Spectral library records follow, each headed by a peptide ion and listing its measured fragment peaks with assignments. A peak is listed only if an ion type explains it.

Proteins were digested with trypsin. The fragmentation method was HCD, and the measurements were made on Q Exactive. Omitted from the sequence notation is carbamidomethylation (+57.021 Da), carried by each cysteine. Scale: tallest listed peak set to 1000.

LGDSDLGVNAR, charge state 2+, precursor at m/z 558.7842
86.097: 1000 imm L/I,
143.117: 149 a2,
171.112: 213 b2,
175.118: 238 y1,
286.137: 117 b3,
360.198: 130 y3,
459.263: 76 y4,
470.185: 79 b5-H2O,
488.194: 93 b5,
516.287: 570 y5,
629.370: 293 y6,
744.395: 214 y7,
831.429: 156 y8,
946.451: 172 y9,
1003.476: 271 y10
Certainty: very high

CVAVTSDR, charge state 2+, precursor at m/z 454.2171
72.081: 62 imm V,
74.060: 104 imm T,
88.040: 12 imm D,
133.042: 143 a1,
158.092: 19 y1-NH3,
175.118: 159 y1,
232.110: 1000 a2,
260.105: 282 b2,
331.142: 154 b3,
377.175: 35 y3,
445.208: 39 p-H2O++,
461.198: 16 y4-NH3,
478.222: 241 y4,
577.292: 202 y5,
648.328: 891 y6,
747.393: 50 y7
Certainty: very high

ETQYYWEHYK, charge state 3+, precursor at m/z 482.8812
101.071: 205 imm Q,
102.055: 105 a1,
110.071: 71 imm H,
129.102: 318 y1-H2O,
130.086: 103 y1-NH3,
136.075: 1000 imm Y,
147.112: 129 y1,
159.091: 267 imm W,
212.101: 51 internal TQ-H2O,
213.086: 161 b2-H2O,
230.112: 51 internal TQ,
267.107: 53 internal EH,
301.127: 60 internal HY,
310.174: 301 y2,
322.153: 78 internal YW-CO,
341.144: 127 b3-H2O,
350.147: 54 internal YW,
373.167: 141 y5-NH3++,
381.680: 134 y5++,
447.232: 208 y3,
453.182: 65 internal WEH,
463.211: 292 y6++,
544.741: 140 y7++,
558.265: 86 y4-H2O,
576.273: 283 y4,
599.766: 124 y8-H2O++,
600.260: 338 y8-NH3++,
616.245: 65 internal YWEH,
762.353: 518 y5,
925.414: 190 y6
Certainty: very high

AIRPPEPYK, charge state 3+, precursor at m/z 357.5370
84.044: 139 imm E-H2O,
84.081: 523 imm K-NH3,
86.097: 1000 imm L/I,
102.055: 211 imm E,
129.102: 626 y1-H2O,
130.086: 190 y1-NH3,
136.075: 190 imm Y,
147.112: 468 y1,
157.133: 683 a2,
185.128: 117 b2,
204.116: 127 y3++,
219.644: 91 b4++,
310.175: 183 y2,
341.225: 128 b3,
407.227: 401 y3,
434.734: 41 y7-H2O++,
438.279: 177 b4,
443.740: 450 y7++,
480.254: 278 internal RPPE,
500.280: 254 y8++
Certainty: very high

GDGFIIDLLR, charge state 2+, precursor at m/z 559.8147
86.097: 1000 imm L/I,
88.040: 50 imm D,
120.080: 686 imm F,
173.055: 119 b2,
175.118: 236 y1,
177.101: 109 internal GF-CO,
201.122: 165 internal ID-CO,
205.097: 62 internal GF,
229.118: 57 internal ID,
230.076: 125 b3,
288.202: 86 y2,
349.148: 275 a4,
359.133: 83 b4-H2O,
377.143: 133 b4,
401.287: 101 y3,
462.234: 79 a5,
490.228: 38 b5,
629.394: 771 y5,
742.478: 658 y6,
889.539: 43 y7,
946.565: 90 y8
Certainty: very high